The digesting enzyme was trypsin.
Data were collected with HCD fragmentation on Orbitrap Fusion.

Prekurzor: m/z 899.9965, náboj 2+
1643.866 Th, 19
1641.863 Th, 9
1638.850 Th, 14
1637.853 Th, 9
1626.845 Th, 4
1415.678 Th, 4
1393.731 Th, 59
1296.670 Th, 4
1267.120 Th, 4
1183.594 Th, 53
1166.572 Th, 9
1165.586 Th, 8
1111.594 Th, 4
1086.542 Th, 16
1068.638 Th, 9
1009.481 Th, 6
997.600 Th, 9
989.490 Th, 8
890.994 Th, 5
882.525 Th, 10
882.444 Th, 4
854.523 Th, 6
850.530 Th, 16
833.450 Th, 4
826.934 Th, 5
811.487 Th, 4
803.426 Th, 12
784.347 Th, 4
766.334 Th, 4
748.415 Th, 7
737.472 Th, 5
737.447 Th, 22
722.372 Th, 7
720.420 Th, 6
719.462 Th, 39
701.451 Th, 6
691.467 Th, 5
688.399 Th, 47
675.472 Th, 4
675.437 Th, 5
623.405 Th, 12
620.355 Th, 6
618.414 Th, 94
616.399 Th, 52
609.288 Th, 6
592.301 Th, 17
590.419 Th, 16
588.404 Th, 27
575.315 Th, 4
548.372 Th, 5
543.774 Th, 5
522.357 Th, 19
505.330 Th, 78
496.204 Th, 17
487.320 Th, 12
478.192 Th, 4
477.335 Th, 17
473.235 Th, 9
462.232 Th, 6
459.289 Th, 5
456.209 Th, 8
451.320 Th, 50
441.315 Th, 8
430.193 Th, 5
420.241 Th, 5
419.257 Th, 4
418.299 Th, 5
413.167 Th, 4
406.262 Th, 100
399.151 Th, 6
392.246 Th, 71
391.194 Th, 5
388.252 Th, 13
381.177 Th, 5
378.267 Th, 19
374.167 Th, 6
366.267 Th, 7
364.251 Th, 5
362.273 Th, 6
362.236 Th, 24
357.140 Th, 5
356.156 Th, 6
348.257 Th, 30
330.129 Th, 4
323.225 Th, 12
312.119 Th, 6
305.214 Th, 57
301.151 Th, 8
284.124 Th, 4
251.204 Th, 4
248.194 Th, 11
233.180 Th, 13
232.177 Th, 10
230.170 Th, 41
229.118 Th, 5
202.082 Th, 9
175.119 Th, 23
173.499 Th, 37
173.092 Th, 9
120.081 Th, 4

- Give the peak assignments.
  175.12 (y1), 391.19 (y3), 462.23 (y4), 575.32 (y5), 688.40 (y6), 803.43 (y7), 989.49 (y9), 1086.54 (y10), 543.77 (y10++), 1183.59 (y11), 592.30 (y11++), 1296.67 (y12), 1393.73 (y13), 406.26 (b1), 616.40 (b3), 1111.59 (b8), 374.17 (y3-NH3), 1165.59 (y11-H2O), 1166.57 (y11-NH3), 378.27 (a1), 588.40 (a3), 890.99 (p-H2O++), 284.12 (PGE internal), 381.18 (PPGE internal), 399.15 (PGED internal), 496.20 (PPGED internal), 609.29 (PPGEDI internal), 305.21 (intact tag)

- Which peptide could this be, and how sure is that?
  #1 [TMTpro]-TPLPPGEDIIASER (99%)